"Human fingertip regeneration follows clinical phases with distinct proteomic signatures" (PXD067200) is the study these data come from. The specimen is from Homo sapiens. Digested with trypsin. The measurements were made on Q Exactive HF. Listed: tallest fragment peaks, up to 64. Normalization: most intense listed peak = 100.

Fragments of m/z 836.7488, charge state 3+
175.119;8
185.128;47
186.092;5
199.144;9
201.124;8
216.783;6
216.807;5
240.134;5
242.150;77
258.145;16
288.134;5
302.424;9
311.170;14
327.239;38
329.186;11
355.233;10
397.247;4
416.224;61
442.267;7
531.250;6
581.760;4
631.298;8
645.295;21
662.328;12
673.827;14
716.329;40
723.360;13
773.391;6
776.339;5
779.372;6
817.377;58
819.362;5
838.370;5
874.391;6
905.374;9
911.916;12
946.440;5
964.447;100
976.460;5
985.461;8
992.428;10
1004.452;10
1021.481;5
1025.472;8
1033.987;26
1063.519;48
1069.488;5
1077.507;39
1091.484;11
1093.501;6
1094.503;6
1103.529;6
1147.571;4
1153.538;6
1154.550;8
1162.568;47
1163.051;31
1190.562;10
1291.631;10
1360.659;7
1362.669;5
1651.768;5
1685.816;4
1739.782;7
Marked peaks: {"y1": 175.119, "b2": 185.128, "int VV": 199.144, "int IS": 201.124, "int GIS-H2O": 240.134, "b3": 242.150, "int GIS": 258.145, "a4": 327.239, "b4": 355.233, "y4": 416.224, "b5": 442.267, "y5": 531.250, "y6": 645.295, "b12^2+": 673.827, "y7": 716.329, "b13^2+": 723.360, "y8": 817.377, "y16^2+": 911.916, "y9-H2O": 946.440, "y9": 964.447, "y17-H2O^2+": 976.460, "y17^2+": 985.461, "y18-NH3^2+": 1025.472, "y18^2+": 1033.987, "y10": 1063.519, "y19^2+": 1077.507, "y21-H2O^2+": 1153.538, "y12": 1291.631, "y13": 1362.669}
Proposed sequence: ALGISPFH(cam)EHAEVVFTANDSGPR
Probability correct: 30%
Other possibilities: ALGISPFHEH(cam)AEVVFTANDSGPR, probability 30%; ALGISPFHE(cam)HAEVVFTANDSGPR, probability 10%
Observed mass: 2507.225 Da